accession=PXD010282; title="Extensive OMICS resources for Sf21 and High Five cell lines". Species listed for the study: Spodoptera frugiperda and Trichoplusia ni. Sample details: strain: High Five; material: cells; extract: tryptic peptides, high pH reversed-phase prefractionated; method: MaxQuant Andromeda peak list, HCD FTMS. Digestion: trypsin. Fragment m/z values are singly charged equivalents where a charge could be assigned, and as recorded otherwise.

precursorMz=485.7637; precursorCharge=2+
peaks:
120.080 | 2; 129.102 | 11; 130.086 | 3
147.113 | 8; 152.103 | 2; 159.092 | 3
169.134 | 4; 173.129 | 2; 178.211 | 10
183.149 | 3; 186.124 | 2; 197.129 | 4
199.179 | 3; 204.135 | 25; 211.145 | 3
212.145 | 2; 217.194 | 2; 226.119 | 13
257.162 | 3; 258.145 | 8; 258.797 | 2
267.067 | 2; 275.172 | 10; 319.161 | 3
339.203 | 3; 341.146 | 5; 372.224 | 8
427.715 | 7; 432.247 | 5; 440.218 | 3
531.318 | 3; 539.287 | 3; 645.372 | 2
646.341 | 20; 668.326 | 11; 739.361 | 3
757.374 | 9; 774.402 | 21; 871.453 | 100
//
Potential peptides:
- VPQDVLDGK | 0.99
Modifications: none; Theoretical neutral mass: 969.5131 Da; Mass error: -0.3 ppm; Share of listed intensity explained: 78%; From protein: Poly [ADP-ribose] polymerase (LOC113495048, A0A7E5VMM1); Organism: Trichoplusia ni; Residues the ladder does not order: none
Matched peaks:
871.453	y8
204.135	y2
774.402	y7
646.341	y6
226.119	internal-PQ
668.326	internal-PQDVLD
129.102	y1-H2O
757.374	y7-NH3
147.113	y1
427.715	y8-NH3(2+)
341.146	internal-PQD
432.247	y4
197.129	b2
169.134	a2
130.086	y1-NH3
440.218	b4
531.318	y5
319.161	y3
539.287	b5
186.124	y2-H2O